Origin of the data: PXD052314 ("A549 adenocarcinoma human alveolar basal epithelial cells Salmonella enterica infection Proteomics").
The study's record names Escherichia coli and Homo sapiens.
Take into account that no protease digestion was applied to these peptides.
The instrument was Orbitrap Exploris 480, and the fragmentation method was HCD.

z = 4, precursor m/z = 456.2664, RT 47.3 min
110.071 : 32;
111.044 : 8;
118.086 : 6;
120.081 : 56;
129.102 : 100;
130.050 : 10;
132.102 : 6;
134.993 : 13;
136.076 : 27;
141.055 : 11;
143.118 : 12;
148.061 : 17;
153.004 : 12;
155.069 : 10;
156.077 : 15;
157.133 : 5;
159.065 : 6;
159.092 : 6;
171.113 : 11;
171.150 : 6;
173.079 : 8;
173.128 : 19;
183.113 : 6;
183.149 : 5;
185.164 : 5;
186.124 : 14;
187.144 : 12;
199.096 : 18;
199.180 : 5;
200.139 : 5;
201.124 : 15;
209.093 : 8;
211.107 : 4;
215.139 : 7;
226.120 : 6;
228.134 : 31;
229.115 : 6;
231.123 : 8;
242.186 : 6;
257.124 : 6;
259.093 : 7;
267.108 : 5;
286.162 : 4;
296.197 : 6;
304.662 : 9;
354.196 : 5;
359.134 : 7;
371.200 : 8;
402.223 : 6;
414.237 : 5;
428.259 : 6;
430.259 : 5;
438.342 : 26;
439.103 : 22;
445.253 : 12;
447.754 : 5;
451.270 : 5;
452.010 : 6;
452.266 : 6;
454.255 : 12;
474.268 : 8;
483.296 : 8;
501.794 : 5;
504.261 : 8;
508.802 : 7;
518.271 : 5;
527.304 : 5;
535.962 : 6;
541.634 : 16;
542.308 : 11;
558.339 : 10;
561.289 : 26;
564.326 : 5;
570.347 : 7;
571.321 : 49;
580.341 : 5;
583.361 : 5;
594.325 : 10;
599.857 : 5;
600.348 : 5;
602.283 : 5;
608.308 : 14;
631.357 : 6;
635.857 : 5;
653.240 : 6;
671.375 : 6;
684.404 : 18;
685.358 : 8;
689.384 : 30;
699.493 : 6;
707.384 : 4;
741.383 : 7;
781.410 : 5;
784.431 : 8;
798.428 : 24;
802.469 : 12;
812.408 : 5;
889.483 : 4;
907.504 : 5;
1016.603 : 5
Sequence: NKLDHVVTIIKGKVEE [98%]
Calculated mass: 1821.0360 Da | Intensity explained: 22% | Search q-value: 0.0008 | Protein match: Protein arginine N-methyltransferase 1 (PRMT1, Q99873) | Position in protein: 133-148 | Neutral mass: 1821.036 Da | Residues the ladder does not order: N1-K2, L3-D4, G12-E15
Ion assignments: imm. H = 110.071, y1-H2O = 130.050, y1 = 148.061, b2-NH3 = 226.120, y2-H2O = 259.093, b5 2+ = 304.662, b6 2+ = 354.196, int GKVE = 414.237, b8-H2O 2+ = 445.253, y12 3+ = 451.270, prec-NH3 4+ = 452.010, b8 2+ = 454.255, b9-H2O 2+ = 501.794, y9 2+ = 508.802, y14 3+ = 527.304, y10 2+ = 558.339, y5 = 561.289, y6-H2O = 671.375, y6 = 689.384, b6 = 707.384, y7 = 802.469, b8-H2O = 889.483, b8 = 907.504, y9 = 1016.603